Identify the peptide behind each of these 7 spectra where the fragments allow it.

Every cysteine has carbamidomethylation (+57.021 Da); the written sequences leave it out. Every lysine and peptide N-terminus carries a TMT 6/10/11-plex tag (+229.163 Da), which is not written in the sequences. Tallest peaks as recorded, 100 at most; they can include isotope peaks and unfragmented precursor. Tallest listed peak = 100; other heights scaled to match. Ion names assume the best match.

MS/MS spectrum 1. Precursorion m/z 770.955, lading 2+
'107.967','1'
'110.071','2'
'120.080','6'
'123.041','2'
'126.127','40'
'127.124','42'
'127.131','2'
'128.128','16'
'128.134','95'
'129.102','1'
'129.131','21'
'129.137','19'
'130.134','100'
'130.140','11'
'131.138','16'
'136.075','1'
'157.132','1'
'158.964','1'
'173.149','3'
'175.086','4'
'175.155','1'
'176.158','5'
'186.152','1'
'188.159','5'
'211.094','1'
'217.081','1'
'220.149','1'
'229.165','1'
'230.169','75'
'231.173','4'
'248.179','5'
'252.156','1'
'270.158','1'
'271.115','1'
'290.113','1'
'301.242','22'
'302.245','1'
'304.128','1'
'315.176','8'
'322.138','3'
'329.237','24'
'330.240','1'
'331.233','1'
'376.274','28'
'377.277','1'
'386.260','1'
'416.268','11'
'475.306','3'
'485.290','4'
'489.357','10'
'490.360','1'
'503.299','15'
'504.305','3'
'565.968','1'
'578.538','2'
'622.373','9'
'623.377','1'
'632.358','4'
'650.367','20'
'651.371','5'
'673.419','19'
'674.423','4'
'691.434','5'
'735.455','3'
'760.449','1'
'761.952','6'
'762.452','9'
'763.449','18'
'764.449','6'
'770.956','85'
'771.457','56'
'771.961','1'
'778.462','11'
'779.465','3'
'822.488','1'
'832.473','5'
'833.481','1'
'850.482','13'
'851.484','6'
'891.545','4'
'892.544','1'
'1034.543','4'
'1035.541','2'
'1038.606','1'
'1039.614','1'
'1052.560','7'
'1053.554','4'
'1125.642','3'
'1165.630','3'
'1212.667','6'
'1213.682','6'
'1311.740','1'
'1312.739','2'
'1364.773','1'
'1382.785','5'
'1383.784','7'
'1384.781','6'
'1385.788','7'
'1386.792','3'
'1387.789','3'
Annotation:
ion	m/z
y1	376.27
y2	489.36
y3	691.43
y4	778.46
y5	891.55
y6	1038.61
y7	1125.64
y8	1212.67
b1	329.24
b2	416.27
b3	503.30
b4	650.37
b5	763.45
b6	850.48
b7	1052.56
b8	1165.63
y3-H2O	673.42
y4-H2O	760.45
b3-H2O	485.29
b4-H2O	632.36
b6-H2O	832.47
b7-H2O	1034.54
a1	301.24
a3	475.31
a4	622.37
a5	735.46
a6	822.49
precursor-H2O++	761.95
precursor++	770.96
int. SW(+15.99)	290.11
int. SSF-H2O	304.13
int. SSF	322.14
imm. F	120.08
whole tag	230.17
tag reporter	126.13
tag reporter	127.12
tag reporter	127.13
tag reporter	128.13
tag reporter	128.13
tag reporter	129.13
tag reporter	129.14
tag reporter	130.13
tag reporter	130.14
tag reporter	131.14
whole tag iso1	231.17
a1 iso1	302.25
b1 iso1	330.24
y1 iso1	377.28
y2 iso1	490.36
b3 iso1	504.31
a4 iso1	623.38
b4 iso1	651.37
y3-H2O iso1	674.42
precursor-H2O++ iso1	762.45
b5 iso1	764.45
precursor++ iso1	771.46
precursor++ iso2	771.96
y4 iso1	779.47
b6-H2O iso1	833.48
b6 iso1	851.48
y5 iso1	892.54
b7-H2O iso1	1035.54
y6 iso1	1039.61
First choice: VSSFLSW(+15.99)IK (0.90)
Calculated mass: 1539.9067 Da
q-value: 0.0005
Protein: Granzyme B(G,H) (Gzmb, P04187)
Neutral mass: 1539.895 Da

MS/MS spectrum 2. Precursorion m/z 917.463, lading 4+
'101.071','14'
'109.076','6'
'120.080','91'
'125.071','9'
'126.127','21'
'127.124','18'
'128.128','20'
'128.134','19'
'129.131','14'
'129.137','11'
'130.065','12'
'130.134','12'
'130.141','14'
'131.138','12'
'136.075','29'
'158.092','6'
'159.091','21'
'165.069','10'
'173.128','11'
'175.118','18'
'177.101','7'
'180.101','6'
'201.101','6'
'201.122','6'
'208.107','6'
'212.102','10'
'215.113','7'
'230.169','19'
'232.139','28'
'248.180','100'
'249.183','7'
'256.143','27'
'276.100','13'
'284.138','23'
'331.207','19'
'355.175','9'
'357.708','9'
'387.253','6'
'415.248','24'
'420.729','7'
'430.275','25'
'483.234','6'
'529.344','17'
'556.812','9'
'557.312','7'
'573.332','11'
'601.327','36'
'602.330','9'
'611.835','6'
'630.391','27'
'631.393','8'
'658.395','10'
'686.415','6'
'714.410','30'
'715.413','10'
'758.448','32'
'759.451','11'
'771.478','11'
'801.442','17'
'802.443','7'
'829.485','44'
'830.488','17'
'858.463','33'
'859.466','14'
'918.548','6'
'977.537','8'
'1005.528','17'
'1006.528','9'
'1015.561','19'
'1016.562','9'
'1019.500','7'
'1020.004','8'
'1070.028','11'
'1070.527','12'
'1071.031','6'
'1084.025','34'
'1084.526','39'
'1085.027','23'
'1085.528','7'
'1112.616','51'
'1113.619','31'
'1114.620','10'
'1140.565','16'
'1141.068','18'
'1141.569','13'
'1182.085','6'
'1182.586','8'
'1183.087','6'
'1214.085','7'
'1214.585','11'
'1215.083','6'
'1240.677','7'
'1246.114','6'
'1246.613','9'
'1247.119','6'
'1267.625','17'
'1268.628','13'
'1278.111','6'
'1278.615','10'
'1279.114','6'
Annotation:
ion	m/z
y1	175.12
b2	415.25
b3	601.33
b4	714.41
b5	801.44
b6	858.46
b7	1005.53
b9	1267.63
y1-NH3	158.09
a2	387.25
a3	573.33
a4	686.42
a7	977.54
int. PWA	355.18
int. QPWA	483.23
imm. Q	101.07
imm. F	120.08
imm. Y	136.08
imm. W	159.09
whole tag	230.17
tag reporter	126.13
tag reporter	127.12
tag reporter	128.13
tag reporter	128.13
tag reporter	129.13
tag reporter	129.14
tag reporter	130.13
tag reporter	130.14
tag reporter	131.14
b3 iso1	602.33
b4 iso1	715.41
b5 iso1	802.44
b6 iso1	859.47
b7 iso1	1006.53
b9 iso1	1268.63
First choice: GQWLSGFFDYGSFSEIM(+15.99)QPWAQTVVVGRAR selected as M+2 (0.75); else GQWLSGFFDYGSFSEIMQPW(+15.99)AQTVVVGRAR selected as M+2 (0.10)
Protein: Acetyl-CoA carboxylase 1 (Acaca, Q5SWU9)
Neutral mass: 3665.823 Da (M+2 peak)

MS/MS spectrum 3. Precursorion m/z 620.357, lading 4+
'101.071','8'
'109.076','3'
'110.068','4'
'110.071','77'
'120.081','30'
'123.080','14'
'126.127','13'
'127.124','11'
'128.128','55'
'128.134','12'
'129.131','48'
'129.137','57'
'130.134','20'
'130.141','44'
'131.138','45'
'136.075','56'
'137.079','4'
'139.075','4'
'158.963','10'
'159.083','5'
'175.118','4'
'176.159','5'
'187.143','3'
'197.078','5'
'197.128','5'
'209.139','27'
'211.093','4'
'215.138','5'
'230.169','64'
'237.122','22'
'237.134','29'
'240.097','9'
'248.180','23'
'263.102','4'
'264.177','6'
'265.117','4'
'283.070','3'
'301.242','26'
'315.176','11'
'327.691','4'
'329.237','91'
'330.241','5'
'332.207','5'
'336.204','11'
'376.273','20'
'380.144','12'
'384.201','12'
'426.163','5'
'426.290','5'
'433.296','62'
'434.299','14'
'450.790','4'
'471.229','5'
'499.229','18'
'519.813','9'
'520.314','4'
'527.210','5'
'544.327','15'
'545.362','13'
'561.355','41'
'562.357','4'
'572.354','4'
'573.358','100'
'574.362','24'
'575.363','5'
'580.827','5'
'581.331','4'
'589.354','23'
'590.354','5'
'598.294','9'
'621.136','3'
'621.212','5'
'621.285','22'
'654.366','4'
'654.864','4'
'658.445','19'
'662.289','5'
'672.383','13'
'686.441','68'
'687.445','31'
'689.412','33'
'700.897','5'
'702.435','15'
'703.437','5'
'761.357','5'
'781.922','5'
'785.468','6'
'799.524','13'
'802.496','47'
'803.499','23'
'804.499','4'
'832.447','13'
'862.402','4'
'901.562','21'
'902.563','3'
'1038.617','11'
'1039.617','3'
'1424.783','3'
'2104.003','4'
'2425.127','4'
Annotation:
ion	m/z
y1	376.27
y2	433.30
y3	561.36
y4	689.41
y5	802.50
y6	901.56
y7	1038.62
y7++	519.81
b1	329.24
b2	426.29
b3	573.36
b4	686.44
b5	799.52
y3-NH3	544.33
y4-NH3	672.38
y5-NH3	785.47
a1	301.24
a3	545.36
a4	658.45
int. LT-CO	187.14
int. LT-H2O	197.13
int. HV-CO	209.14
int. LT	215.14
int. TY-CO	237.12
int. HV	237.13
int. DF	263.10
int. TY	265.12
int. TYD	380.14
int. YDF	426.16
int. TYDF	527.21
imm. Q	101.07
imm. H	110.07
imm. F	120.08
imm. Y	136.08
whole tag	230.17
tag reporter	126.13
tag reporter	127.12
tag reporter	128.13
tag reporter	128.13
tag reporter	129.13
tag reporter	129.14
tag reporter	130.13
tag reporter	130.14
tag reporter	131.14
imm. Y iso1	137.08
b1 iso1	330.24
y2 iso1	434.30
y7++ iso1	520.31
y3 iso1	562.36
b3 iso1	574.36
b3 iso2	575.36
b4 iso1	687.45
y5 iso1	803.50
y5 iso2	804.50
y6 iso1	902.56
y7 iso1	1039.62
First choice: VPFILTYDFIHVIQQGK selected as M+2 (0.90)
Calculated mass: 2475.4295 Da
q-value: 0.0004
Protein: Phosphatidylinositol 4,5-bisphosphate 3-kinase catalytic subunit beta isoform (Pik3cb, Q8BTI9)
Neutral mass: 2477.399 Da (M+2 peak)

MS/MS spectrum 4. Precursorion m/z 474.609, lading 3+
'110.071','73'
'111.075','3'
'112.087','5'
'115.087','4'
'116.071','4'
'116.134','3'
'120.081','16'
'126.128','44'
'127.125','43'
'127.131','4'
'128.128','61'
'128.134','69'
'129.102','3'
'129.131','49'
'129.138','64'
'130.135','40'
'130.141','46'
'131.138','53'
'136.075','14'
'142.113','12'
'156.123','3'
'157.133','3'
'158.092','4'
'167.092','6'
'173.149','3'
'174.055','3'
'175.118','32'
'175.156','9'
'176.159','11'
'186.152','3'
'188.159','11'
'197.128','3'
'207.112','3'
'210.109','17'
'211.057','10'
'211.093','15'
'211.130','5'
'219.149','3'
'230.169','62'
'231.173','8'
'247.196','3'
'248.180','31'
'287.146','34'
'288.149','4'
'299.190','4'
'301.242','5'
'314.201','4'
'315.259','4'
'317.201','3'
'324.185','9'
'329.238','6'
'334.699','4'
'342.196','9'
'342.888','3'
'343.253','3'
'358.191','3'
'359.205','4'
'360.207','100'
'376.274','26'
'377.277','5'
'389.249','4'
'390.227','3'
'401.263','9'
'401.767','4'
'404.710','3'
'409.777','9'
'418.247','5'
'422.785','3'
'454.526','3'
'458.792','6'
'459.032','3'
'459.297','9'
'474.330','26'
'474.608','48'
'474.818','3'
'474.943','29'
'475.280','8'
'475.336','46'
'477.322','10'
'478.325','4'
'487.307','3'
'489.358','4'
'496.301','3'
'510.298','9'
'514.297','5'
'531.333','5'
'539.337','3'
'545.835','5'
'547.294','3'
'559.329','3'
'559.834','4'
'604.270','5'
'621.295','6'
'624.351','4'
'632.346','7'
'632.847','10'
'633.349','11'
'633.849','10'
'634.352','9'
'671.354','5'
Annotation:
ion	m/z
y1	175.12
y4	621.30
y6++	547.29
b1	329.24
b3++	401.26
b4++	510.30
b5++	559.83
b6++	624.35
y1-NH3	158.09
y4-NH3	604.27
a1	301.24
precursor+++	474.61
imm. R-NH3	112.09
whole tag	230.17
tag reporter	126.13
tag reporter	127.13
tag reporter	127.13
tag reporter	128.13
tag reporter	128.13
tag reporter	129.13
tag reporter	129.14
tag reporter	130.14
tag reporter	130.14
tag reporter	131.14
whole tag iso1	231.17
b3++ iso1	401.77
precursor+++ iso1	474.94
precursor+++ iso2	475.28
First choice: VKDW(+31.99)VER (0.40)
Neutral mass: 1420.805 Da

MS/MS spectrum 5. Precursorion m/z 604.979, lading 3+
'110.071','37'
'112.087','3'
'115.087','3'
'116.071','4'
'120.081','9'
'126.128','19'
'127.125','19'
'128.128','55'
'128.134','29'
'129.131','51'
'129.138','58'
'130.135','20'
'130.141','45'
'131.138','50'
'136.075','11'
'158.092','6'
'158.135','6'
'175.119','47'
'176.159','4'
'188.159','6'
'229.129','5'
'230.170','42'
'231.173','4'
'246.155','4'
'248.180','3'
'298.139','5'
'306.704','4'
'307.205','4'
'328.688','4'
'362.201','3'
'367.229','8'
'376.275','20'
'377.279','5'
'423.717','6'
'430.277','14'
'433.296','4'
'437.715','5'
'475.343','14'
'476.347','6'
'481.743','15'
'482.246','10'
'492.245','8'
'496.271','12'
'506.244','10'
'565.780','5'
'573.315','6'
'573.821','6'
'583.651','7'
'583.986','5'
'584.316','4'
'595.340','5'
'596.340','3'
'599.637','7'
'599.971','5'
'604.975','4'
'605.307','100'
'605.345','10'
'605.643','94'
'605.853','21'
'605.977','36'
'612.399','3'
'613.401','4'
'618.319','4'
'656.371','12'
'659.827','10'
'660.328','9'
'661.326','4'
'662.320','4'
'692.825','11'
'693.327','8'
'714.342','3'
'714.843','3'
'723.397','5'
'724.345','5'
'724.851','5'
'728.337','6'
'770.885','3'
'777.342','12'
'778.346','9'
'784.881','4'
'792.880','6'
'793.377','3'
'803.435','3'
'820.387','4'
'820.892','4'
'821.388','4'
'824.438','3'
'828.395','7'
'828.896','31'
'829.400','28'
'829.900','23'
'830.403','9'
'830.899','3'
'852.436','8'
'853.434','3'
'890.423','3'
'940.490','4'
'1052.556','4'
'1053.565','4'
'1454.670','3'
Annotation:
ion	m/z
y1	376.28
y2	475.34
y3	612.40
y3++	306.70
b4	662.32
b5	777.34
b6	890.42
imm. H	110.07
imm. Y	136.08
whole tag	230.17
tag reporter	126.13
tag reporter	127.13
tag reporter	128.13
tag reporter	128.13
tag reporter	129.13
tag reporter	129.14
tag reporter	130.14
tag reporter	130.14
tag reporter	131.14
whole tag iso1	231.17
y3++ iso1	307.21
y1 iso1	377.28
y2 iso1	476.35
y3 iso1	613.40
b5 iso1	778.35
First choice: TSEDDIM(+15.99)YHVK selected as M+1 (0.90)
Calculated mass: 1810.9177 Da
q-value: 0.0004
Protein: E3 ubiquitin-protein ligase UHRF1 (Uhrf1, Q8VDF2)
Neutral mass: 1811.915 Da (M+1 peak)

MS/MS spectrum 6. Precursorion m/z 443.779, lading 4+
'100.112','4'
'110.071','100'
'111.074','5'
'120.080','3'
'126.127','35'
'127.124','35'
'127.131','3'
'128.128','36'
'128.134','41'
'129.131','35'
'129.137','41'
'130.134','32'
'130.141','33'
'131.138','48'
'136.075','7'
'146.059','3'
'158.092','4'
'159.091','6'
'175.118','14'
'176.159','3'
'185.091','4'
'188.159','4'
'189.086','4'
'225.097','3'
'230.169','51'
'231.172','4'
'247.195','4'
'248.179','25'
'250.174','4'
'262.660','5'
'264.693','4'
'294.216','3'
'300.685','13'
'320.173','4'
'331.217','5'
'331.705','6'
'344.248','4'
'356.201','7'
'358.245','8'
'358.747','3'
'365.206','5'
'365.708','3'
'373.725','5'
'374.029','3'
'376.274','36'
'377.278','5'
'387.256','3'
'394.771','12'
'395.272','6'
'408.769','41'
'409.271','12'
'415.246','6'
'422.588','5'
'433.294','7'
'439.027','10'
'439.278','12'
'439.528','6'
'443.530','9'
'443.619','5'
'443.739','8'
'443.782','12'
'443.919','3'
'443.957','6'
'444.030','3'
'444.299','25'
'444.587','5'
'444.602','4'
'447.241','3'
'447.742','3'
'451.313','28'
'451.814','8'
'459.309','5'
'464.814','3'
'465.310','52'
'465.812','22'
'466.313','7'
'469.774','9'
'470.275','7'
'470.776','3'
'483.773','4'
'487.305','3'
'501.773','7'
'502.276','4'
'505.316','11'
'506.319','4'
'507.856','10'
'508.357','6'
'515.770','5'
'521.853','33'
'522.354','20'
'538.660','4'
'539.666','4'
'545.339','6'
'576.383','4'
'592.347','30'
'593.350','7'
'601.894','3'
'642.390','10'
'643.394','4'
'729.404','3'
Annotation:
ion	m/z
y1	376.27
y2	505.32
y3	592.35
y4	729.40
y4++	365.21
b1++	294.22
b2++	358.25
b3++	408.77
b4++	465.31
b5++	521.85
y2-H2O	487.31
y4-H2O++	356.20
y6-NH3++	469.77
precursor-H2O++++	439.03
precursor-NH3++++	439.28
precursor++++	443.53
int. HS	225.10
imm. H	110.07
whole tag	230.17
tag reporter	126.13
tag reporter	127.12
tag reporter	127.13
tag reporter	128.13
tag reporter	128.13
tag reporter	129.13
tag reporter	129.14
tag reporter	130.13
tag reporter	130.14
tag reporter	131.14
imm. H iso1	111.07
whole tag iso1	231.17
b2++ iso1	358.75
y4++ iso1	365.71
y1 iso1	377.28
b3++ iso1	409.27
precursor-NH3++++ iso1	439.53
precursor++++ iso1	443.78
precursor++++ iso2	444.03
b4++ iso1	465.81
b4++ iso2	466.31
y6-NH3++ iso1	470.28
y6-NH3++ iso2	470.78
y2 iso1	506.32
b5++ iso1	522.35
y3 iso1	593.35
First choice: KQTLLHSEK selected as M+1 (0.99)
Calculated mass: 1770.0972 Da
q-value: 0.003
Protein: Protein phosphatase 1 regulatory subunit 12A (Ppp1r12a, Q9DBR7)
Neutral mass: 1771.087 Da (M+1 peak)

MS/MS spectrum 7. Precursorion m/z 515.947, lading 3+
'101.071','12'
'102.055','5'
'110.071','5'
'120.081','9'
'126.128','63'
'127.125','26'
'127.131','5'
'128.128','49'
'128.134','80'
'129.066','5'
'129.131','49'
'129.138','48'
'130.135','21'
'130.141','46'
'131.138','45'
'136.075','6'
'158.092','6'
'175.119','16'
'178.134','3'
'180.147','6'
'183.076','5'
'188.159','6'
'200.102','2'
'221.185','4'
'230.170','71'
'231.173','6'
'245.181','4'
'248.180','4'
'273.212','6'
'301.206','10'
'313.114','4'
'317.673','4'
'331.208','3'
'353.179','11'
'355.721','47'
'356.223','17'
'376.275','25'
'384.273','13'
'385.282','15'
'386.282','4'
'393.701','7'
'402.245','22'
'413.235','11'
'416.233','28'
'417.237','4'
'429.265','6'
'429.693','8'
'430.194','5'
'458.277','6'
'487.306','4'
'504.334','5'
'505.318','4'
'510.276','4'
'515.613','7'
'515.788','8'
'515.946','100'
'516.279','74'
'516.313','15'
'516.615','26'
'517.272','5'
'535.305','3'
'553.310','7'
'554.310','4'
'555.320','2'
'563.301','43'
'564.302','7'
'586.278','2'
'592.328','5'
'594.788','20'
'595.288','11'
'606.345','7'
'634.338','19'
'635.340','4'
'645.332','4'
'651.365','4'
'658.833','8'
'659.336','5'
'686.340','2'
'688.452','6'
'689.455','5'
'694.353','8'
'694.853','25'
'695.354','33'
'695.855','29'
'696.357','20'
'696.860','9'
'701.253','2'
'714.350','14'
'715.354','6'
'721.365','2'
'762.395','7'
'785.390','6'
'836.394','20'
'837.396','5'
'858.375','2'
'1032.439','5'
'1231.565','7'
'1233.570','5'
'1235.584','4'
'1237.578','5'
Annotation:
ion	m/z
y1	376.28
y2	504.33
y4	688.45
y5++	413.24
b1	301.21
b2	429.27
b3	592.33
b4	721.37
b5	858.38
y2-NH3	487.31
a1	273.21
precursor-NH3+++	510.28
precursor+++	515.95
imm. Q	101.07
imm. E	102.06
imm. Y	136.08
whole tag	230.17
tag reporter	126.13
tag reporter	127.13
tag reporter	127.13
tag reporter	128.13
tag reporter	128.13
tag reporter	129.13
tag reporter	129.14
tag reporter	130.14
tag reporter	130.14
tag reporter	131.14
whole tag iso1	231.17
precursor+++ iso1	516.28
precursor+++ iso2	516.62
y4 iso1	689.46
First choice: AQYEDIAQK, carrying a sodium ion in place of a proton (+21.982 Da) at an undetermined site (0.40)
Neutral mass: 1544.819 Da

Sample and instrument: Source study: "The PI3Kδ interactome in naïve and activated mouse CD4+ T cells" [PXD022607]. This sample is of Mus musculus origin. Recorded for this sample: material: CD4+ T cell blasts; extract: streptavidin affinity purification; mixed: p110δ-AviTag vs control pull-down, unstimulated vs TCR-stimulated. The enzyme used for digestion was trypsin. Spectra were recorded on Q Exactive Plus using HCD fragmentation.